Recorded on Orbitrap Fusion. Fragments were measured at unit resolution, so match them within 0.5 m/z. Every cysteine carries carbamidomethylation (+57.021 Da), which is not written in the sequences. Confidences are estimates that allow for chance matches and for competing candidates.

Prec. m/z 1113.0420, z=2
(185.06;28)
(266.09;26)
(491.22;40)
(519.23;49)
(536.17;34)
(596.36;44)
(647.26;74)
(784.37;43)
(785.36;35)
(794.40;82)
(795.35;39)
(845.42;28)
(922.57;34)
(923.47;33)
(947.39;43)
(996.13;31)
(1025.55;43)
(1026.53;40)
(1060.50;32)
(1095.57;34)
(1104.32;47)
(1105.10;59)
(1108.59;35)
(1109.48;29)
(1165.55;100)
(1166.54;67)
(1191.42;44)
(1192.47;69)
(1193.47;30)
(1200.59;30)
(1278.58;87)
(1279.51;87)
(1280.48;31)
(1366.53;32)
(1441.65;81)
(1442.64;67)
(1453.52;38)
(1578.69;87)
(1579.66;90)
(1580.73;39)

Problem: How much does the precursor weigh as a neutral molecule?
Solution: 2224.069 Da. Working: subtract the proton mass 1.00728 from the m/z, then multiply by 2.

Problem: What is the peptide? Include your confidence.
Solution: SFFHQHYLGGQEPTPSNIR(+10) (very strong)

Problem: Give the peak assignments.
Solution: 185.06 y1 | 491.22 a4 | 519.23 b4 | 596.36 y5 | 647.26 b5 | 784.37 b6 | 794.40 y7 | 795.35 y7+i | 845.42 y15-H2O^2 or y15-NH3^2 | 922.57 y16^2 | 923.47 y8 | 947.39 b7 | 996.13 y17^2 | 1060.50 b8 | 1104.32 prec-H2O^2 | 1108.59 y10 | 1109.48 y10+i | 1165.55 y11 | 1166.54 y11+i | 1278.58 y12 | 1279.51 y12+i | 1441.65 y13 | 1442.64 y13+i | 1578.69 y14 | 1579.66 y14+i

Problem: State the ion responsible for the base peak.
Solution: The peak at m/z 1165.55 belongs to y11, i.e. the last 11 residues (GGQEPTPSNIR), charge 1+.

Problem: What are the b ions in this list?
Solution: b4, b5, b6, b7 and b8.

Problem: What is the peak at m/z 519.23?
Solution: Identity of m/z 519.23: b4 - the first 4 residues (SFFH), charge 1+.